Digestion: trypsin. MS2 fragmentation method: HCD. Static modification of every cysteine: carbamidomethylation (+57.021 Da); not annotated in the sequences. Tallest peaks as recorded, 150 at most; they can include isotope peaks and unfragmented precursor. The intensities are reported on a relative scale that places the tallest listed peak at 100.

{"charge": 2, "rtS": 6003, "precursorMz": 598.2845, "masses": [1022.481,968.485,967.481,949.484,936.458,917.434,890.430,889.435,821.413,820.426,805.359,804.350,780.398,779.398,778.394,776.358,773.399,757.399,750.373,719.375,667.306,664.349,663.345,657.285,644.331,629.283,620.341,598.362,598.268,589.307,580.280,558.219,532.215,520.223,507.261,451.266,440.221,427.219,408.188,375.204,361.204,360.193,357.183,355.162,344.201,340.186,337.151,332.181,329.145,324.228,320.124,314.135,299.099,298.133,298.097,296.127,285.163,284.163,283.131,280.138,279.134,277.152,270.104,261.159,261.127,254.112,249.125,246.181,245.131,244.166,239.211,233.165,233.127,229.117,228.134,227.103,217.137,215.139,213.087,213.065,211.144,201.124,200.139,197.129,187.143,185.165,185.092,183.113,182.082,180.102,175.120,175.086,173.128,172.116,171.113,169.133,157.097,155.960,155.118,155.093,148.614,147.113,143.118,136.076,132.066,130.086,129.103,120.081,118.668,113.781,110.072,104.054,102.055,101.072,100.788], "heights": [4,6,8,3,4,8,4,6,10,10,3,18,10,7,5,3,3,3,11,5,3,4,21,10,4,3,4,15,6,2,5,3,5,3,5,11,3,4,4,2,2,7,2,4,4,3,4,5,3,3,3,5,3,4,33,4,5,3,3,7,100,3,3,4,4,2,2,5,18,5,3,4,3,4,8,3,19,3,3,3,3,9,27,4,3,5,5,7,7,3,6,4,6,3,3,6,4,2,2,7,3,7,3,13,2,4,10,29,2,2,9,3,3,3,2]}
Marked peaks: y1 at 182.082; y2 at 279.134; b2 at 298.097; b4 at 558.219; b5 at 657.285; b5 2+ at 329.145; b6 at 804.350; b7 at 917.434; a2 at 270.104; a5 at 629.283; a6 at 776.358; a7 at 889.435; int. PYV at 360.193; int. PYVF at 507.261; int. CPYV at 520.223; int. PYVFI at 620.341; immonium H at 110.072; immonium F at 120.081; immonium Y at 136.076; y2 iso1 at 280.138; b2 iso1 at 299.099; b6 iso1 at 805.359
Proposed peptide: HCPYVFIPY
Posterior probability: 0.98
Chemical formula: C59H78N12O13S
Monoisotopic mass: 1194.5532 Da
Precursor error: +1.0 ppm
Explained intensity: 37%
Bonds covered: 6 of 8
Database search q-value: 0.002
Order not fixed by the main ion series: H1-C2, P3-Y4